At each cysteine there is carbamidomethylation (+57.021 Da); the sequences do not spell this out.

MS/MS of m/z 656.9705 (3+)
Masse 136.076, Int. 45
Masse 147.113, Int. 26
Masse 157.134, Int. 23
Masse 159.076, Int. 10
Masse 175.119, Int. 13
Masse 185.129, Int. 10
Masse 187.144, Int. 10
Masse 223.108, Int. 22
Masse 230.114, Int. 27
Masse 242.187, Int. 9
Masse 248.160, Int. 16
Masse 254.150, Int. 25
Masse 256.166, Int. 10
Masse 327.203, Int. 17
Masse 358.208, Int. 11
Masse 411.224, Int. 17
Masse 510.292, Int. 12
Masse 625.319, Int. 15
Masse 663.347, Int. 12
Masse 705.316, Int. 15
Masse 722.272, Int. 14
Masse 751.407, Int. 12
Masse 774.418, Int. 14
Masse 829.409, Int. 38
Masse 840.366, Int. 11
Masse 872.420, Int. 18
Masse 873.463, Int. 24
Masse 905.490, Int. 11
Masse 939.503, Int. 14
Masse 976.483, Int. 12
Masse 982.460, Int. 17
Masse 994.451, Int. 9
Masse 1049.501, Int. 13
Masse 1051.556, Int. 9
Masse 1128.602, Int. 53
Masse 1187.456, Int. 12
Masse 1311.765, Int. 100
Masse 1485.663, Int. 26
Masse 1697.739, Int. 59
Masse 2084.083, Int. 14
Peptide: GTIPDHENEFGFDVYTK
Conf.: 0.99
Elemental formula: C89H125N21O30
Calculated mass: 1967.8901 Da
Share of listed intensity explained: 40%
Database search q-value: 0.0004
Protein: Arsenite methyltransferase (NEMVEDRAFT_v1g61262, A7RZB0)
Residues: 222-238
Order not fixed by the main ion series: G1-T2, P4-D5, H6-E9, G11-F12
Fragment assignments:
Masse 136.076, Int. 45 <Imm-Y>
Masse 147.113, Int. 26 <y1>
Masse 157.134, Int. 23 <?>
Masse 159.076, Int. 10 <b2>
Masse 175.119, Int. 13 <?>
Masse 185.129, Int. 10 <?>
Masse 187.144, Int. 10 <?>
Masse 223.108, Int. 22 <?>
Masse 230.114, Int. 27 <?>
Masse 242.187, Int. 9 <?>
Masse 248.160, Int. 16 <y2>
Masse 254.150, Int. 25 <b3-H2O>
Masse 256.166, Int. 10 <?>
Masse 327.203, Int. 17 <?>
Masse 358.208, Int. 11 <?>
Masse 411.224, Int. 17 <y3>
Masse 510.292, Int. 12 <y4>
Masse 625.319, Int. 15 <y5>
Masse 663.347, Int. 12 <?>
Masse 705.316, Int. 15 <?>
Masse 722.272, Int. 14 <int(PDHENE)>
Masse 751.407, Int. 12 <?>
Masse 774.418, Int. 14 <?>
Masse 829.409, Int. 38 <y7>
Masse 840.366, Int. 11 <y14-H2O 2+>
Masse 872.420, Int. 18 <?>
Masse 873.463, Int. 24 <?>
Masse 905.490, Int. 11 <?>
Masse 939.503, Int. 14 <?>
Masse 976.483, Int. 12 <y8>
Masse 982.460, Int. 17 <?>
Masse 994.451, Int. 9 <?>
Masse 1049.501, Int. 13 <?>
Masse 1051.556, Int. 9 <?>
Masse 1128.602, Int. 53 <?>
Masse 1187.456, Int. 12 <?>
Masse 1311.765, Int. 100 <?>
Masse 1485.663, Int. 26 <y12>
Masse 1697.739, Int. 59 <y14>
Masse 2084.083, Int. 14 <?>

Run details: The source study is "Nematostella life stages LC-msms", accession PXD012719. The biological material was derived from Nematostella vectensis. Proteolytic enzyme: trypsin. Spectrometer: Q Exactive. Multiply charged fragments may be listed at their singly charged m/z, since the data were charge-deconvoluted.